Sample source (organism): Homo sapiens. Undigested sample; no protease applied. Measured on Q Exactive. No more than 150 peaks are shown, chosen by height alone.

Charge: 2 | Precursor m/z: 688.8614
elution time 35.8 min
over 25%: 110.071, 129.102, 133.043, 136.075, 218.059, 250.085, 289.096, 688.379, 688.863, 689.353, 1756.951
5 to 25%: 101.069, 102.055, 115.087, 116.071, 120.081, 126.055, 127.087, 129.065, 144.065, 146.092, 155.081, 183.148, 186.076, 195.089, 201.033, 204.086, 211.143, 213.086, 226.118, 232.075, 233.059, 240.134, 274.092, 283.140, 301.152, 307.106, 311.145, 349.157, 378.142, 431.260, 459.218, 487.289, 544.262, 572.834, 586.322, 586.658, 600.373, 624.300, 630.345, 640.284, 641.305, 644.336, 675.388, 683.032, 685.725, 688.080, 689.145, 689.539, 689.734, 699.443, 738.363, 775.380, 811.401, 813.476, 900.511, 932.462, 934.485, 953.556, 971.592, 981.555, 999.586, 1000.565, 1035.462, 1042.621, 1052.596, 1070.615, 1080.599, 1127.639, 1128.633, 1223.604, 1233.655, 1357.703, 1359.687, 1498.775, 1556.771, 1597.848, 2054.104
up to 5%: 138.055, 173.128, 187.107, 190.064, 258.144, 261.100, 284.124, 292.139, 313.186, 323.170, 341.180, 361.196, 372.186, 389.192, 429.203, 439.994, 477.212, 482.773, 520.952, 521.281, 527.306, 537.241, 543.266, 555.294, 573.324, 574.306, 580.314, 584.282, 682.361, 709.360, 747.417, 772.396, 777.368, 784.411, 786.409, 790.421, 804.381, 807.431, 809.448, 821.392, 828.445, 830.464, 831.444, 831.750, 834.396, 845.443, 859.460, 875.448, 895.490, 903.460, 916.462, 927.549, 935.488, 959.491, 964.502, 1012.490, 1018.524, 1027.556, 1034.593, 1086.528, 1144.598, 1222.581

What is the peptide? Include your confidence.
[Acetyl]-TSKKLVNSVAGC[Carbamidomethyl]A
Chance of being right: 99%

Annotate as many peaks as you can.
precursor 2+ at 688.863 | y2 at 250.085 | imm(C(cam)) at 133.043 | y3-H2O at 289.096 | a9 at 971.592 | y3 at 307.106 | b10 at 1070.615 | b6 at 699.443 | y4 at 378.142 | b9 at 999.586 | b11 at 1127.639 | a10 at 1042.621 | b5 at 600.373 | b9-H2O at 981.555 | SVA-H2O internal at 240.134 | b4 at 487.289 | b1 at 144.065 | VNS internal at 301.152 | b8 at 900.511 | a1 at 116.071 | y12 at 1233.655 | b11 isotope at 1128.633 | b2-H2O at 213.086 | y2-H2O at 232.075 | b7 at 813.476 | b12 2+ at 644.336 | VNS-H2O internal at 283.140 | b10-H2O at 1052.596 | y10 at 1018.524 | NSVA internal at 372.186 | y5 at 477.212 | SVA internal at 258.144 | b10-NH3 2+ at 527.306 | y8 at 777.368 | b3-H2O at 341.180